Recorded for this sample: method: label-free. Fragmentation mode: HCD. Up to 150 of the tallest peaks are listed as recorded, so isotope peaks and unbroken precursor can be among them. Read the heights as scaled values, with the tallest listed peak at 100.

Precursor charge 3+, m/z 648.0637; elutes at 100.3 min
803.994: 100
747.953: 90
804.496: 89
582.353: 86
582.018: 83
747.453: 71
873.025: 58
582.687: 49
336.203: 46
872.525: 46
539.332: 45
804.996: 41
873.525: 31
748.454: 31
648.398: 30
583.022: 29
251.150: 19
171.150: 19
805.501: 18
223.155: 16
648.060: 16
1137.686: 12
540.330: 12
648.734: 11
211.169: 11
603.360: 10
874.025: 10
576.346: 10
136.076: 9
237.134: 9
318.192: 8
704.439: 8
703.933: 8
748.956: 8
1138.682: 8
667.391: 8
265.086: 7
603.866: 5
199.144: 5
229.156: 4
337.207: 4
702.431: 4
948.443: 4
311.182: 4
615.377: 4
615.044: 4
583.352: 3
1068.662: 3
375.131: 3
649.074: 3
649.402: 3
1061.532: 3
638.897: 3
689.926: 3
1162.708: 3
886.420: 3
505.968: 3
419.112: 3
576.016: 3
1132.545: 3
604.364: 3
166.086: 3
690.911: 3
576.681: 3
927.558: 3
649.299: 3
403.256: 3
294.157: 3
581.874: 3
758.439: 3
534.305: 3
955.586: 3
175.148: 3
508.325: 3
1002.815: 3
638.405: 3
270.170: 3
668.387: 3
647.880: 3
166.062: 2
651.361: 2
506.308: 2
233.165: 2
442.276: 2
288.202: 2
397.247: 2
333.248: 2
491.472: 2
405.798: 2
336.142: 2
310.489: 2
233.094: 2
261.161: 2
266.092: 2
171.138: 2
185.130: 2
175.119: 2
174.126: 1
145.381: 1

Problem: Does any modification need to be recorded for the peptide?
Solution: None to report.

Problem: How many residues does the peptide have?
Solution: Residue count: 17.

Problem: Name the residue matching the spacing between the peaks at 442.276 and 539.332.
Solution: The two peaks differ by 97.056; this matches proline (P), residue mass 97.053.

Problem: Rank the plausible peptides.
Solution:
1. VVHLSLRPIFLQPGRPL | 99%

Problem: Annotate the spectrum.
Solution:
* 229.156 = y2
* 442.276 = y4
* 539.332 = y5
* 270.170 = y5^2
* 667.391 = y6
* 1137.686 = y10
* 703.933 = y12^2
* 747.453 = y13^2
* 803.994 = y14^2
* 872.525 = y15^2
* 582.018 = y15^3
* 615.044 = y16^3
* 199.144 = b2
* 336.203 = b3
* 403.256 = b7^2
* 508.325 = b9^2
* 1162.708 = b10
* 638.405 = b11^2
* 702.431 = b12^2
* 318.192 = b3-H2O
* 171.150 = a2
* 648.060 = p^3
* 223.155 = int HL-CO
* 233.165 = int IF-CO
* 237.134 = int VH
* 251.150 = int HL
* 261.161 = int IF
* 311.182 = int PGR
* 337.207 = b3 iso1
* 540.330 = y5 iso1
* 582.353 = y15^3 iso1
* 582.687 = y15^3 iso2
* 583.022 = y15^3 iso3
* 615.377 = y16^3 iso1
* 648.398 = p^3 iso1
* 648.734 = p^3 iso2
* 649.074 = p^3 iso3
* 704.439 = y12^2 iso1
* 747.953 = y13^2 iso1
* 748.454 = y13^2 iso2
* 748.956 = y13^2 iso3
* 804.496 = y14^2 iso1
* 804.996 = y14^2 iso2
* 805.501 = y14^2 iso3
* 873.025 = y15^2 iso1
* 873.525 = y15^2 iso2
* 874.025 = y15^2 iso3
* 1138.682 = y10 iso1